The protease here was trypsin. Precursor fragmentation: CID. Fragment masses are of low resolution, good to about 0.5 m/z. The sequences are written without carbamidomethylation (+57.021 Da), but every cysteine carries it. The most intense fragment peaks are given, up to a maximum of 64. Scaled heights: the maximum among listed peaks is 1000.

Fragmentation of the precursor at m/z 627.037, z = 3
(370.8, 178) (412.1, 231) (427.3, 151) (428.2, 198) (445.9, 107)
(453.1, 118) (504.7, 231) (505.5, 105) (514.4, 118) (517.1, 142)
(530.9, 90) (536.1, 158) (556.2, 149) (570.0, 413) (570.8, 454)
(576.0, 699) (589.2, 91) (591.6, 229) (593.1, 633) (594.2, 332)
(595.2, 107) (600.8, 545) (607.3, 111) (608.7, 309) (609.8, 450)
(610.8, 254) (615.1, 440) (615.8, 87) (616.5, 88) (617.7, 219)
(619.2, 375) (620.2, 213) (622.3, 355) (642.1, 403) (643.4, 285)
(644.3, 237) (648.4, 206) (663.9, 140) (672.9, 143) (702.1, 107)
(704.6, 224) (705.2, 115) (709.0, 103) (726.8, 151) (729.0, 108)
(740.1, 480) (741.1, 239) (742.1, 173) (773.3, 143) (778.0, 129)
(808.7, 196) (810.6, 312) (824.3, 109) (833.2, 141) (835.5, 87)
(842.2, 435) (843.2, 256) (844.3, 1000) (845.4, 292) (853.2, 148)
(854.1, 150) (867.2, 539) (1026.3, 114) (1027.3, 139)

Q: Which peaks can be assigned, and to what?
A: 536.1 y4, 593.1 y5, 740.1 y6, 853.2 y7, 427.3 y7^2+, 576.0 y10^2+, 619.2 y11^2+, 428.2 b4, 642.1 b6, 1026.3 b10, 570.8 b11^2+, 810.6 b15^2+, 867.2 b16^2+, 594.2 y5 M+1, 741.1 y6 M+1

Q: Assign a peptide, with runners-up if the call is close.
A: ITNVTLSPSIIFGYLLK
ID confidence: 99%

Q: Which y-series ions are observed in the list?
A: y4, y5, y6, y7, y10 and y11.

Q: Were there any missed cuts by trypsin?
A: Zero.

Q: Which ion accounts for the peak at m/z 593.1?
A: At m/z 593.1 the ion is y5, which denotes the last 5 residues (GYLLK), charge 1+.

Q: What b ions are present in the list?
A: b4, b6, b10, b11, b15 and b16.